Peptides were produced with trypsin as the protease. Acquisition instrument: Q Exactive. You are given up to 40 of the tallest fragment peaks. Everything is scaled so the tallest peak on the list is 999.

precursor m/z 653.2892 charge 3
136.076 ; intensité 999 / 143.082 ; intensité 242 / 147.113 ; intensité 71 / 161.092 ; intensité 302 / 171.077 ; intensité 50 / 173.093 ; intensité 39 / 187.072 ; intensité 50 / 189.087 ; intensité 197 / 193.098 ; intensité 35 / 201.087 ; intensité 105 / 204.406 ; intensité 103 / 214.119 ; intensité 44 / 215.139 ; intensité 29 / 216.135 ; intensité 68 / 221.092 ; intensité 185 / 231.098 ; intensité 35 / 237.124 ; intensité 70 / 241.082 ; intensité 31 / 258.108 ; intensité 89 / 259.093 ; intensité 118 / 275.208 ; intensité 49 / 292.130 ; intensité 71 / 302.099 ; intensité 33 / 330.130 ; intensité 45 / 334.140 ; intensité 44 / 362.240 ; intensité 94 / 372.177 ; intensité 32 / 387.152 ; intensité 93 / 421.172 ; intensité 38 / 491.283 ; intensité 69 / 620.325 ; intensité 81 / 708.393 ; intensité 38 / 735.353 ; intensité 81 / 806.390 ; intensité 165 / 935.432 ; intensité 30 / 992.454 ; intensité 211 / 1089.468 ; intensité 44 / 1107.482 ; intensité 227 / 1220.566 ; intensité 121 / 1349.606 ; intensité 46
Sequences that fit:
1. STYGAEELDGEADEESKK (confidence 99%)
Chemical formula: C80H124N20O37 | Theoretical neutral mass: 1956.8436 Da | Bond coverage: 13 of 17 | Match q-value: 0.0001 | Neutral mass: 1956.846 Da | Stretches of unproven order: S1-T2, Y3-E6
Matched peaks:
136.076 ; intensité 999 = immonium Y / 143.082 ; intensité 242 = ? / 147.113 ; intensité 71 = y1 / 161.092 ; intensité 302 = a2 / 171.077 ; intensité 50 = b2-H2O / 173.093 ; intensité 39 = int(AE-CO) / 187.072 ; intensité 50 = int(GE) / 189.087 ; intensité 197 = b2 / 193.098 ; intensité 35 = int(YG-CO) / 201.087 ; intensité 105 = int(AE) / 204.406 ; intensité 103 = ? / 214.119 ; intensité 44 = ? / 215.139 ; intensité 29 = ? / 216.135 ; intensité 68 = int(SK) / 221.092 ; intensité 185 = int(YG) / 231.098 ; intensité 35 = int(EE-CO) / 237.124 ; intensité 70 = ? / 241.082 ; intensité 31 = int(EE-H2O) / 258.108 ; intensité 89 = int(GAE) / 259.093 ; intensité 118 = int(EE) / 275.208 ; intensité 49 = y2 / 292.130 ; intensité 71 = int(YGA) / 302.099 ; intensité 33 = int(DGE) / 330.130 ; intensité 45 = int(AEE) / 334.140 ; intensité 44 = b3-H2O / 362.240 ; intensité 94 = y3 / 372.177 ; intensité 32 = int(EEL) / 387.152 ; intensité 93 = int(GAEE) / 421.172 ; intensité 38 = int(YGAE) / 491.283 ; intensité 69 = y4 / 620.325 ; intensité 81 = y5 / 708.393 ; intensité 38 = ? / 735.353 ; intensité 81 = y6 / 806.390 ; intensité 165 = y7 / 935.432 ; intensité 30 = y8 / 992.454 ; intensité 211 = y9 / 1089.468 ; intensité 44 = y10-H2O / 1107.482 ; intensité 227 = y10 / 1220.566 ; intensité 121 = y11 / 1349.606 ; intensité 46 = y12